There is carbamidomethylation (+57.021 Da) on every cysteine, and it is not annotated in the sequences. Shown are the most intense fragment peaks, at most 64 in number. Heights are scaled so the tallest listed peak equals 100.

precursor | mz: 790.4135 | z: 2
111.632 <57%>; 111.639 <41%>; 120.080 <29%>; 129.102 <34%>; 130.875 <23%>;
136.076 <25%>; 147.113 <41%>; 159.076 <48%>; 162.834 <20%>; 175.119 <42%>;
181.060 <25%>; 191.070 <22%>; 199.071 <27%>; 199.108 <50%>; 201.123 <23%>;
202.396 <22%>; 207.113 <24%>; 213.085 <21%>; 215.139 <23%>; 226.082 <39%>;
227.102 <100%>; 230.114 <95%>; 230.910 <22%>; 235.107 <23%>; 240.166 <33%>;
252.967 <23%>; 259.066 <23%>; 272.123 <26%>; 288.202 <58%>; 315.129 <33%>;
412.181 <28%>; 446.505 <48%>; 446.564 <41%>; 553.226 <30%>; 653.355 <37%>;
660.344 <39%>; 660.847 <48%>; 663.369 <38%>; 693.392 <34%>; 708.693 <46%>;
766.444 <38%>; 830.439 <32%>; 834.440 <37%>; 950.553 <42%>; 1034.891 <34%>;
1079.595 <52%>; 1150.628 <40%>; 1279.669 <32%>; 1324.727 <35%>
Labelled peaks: 240.166 [y2] | 653.355 [y6] | 766.444 [y7] | 950.553 [y9] | 1079.595 [y10] | 1150.628 [y11] | 1279.669 [y12] | 159.076 [b2] | 230.114 [b3] | 412.181 [b5-H2O] | 272.123 [AAE internal] | 315.129 [QDA internal]
Sequences that fit:
1) SAAAEAEAILQDAVSK(+6.02): 99%
Molecular formula: C60[13C]6H112N18O26
Monoisotopic mass: 1578.8196 Da
Precursor error: -4.6 ppm
Cleavages seen: 9 of 15
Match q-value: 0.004
From protein: Huntingtin-interacting protein 1-related protein (Hip1r, Q9JKY5)
Precursor neutral mass: 1578.812 Da
Residues whose order the peaks leave open: S1-A2, A8-I9, Q11-V14, S15-K16

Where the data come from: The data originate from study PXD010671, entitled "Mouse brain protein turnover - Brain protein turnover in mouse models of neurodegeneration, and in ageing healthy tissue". Sample source (organism): Mus musculus. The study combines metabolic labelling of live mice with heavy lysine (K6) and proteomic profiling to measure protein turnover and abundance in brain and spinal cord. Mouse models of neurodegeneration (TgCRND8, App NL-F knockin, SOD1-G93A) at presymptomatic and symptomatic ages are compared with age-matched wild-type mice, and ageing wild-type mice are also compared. Sample conditions: medium: heavy lysine (13C6-lysine) diet. Digested with trypsin. Run on Q Exactive, fragmented with HCD.